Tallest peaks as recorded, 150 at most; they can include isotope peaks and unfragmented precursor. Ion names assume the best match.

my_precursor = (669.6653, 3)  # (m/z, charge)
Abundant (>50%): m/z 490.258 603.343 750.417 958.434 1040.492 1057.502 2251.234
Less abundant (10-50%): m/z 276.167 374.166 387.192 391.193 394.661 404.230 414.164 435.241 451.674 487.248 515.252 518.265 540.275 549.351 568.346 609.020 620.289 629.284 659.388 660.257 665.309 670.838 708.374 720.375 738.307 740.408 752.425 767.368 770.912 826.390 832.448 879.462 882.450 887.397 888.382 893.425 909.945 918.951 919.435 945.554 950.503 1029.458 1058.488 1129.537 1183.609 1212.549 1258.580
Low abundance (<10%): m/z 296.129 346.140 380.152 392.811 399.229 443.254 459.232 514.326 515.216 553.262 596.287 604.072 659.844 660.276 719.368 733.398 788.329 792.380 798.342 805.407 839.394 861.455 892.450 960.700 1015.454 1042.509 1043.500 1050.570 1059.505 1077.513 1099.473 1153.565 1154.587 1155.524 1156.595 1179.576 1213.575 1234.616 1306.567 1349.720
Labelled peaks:
* 603.34 = y5+
* 750.42 = y6+
* 490.26 = y4+
* 958.43 = b9+
* 1040.49 = b10-NH3+
* 1057.50 = b10+
* 879.46 = y7+
* 374.17 = y3-NH3+
* 629.28 = b12++
* 276.17 = y2+
* 950.50 = y8+
* 909.95 = y16-H2O++
* 620.29 = b12-H2O++
* 391.19 = y3+
* 387.19 = b4+
* 918.95 = y16++
* 861.46 = y7-H2O+
* 733.40 = y6-NH3+
Top candidate: GLSEGHTFQ(+0.98)VAEFIVDTR
Match confidence: 0.95
Other candidates: none
PTMs: deamidation on Q9
Calculated monoisotopic mass: 2005.9745 Da
Precursor error: -0.2 ppm
Bonds covered: 10 of 17
From protein: Filamin-C (FLNC, Q14315)
Protein positions: 2050-2067
Species: Homo sapiens

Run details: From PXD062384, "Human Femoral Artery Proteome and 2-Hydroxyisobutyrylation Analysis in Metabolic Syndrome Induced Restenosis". Sample organism: Homo sapiens. The protein sample was treated with trypsin for digestion. The instrument used was timsTOF Pro. The software merged each recognised isotope cluster into one peak at charge 1.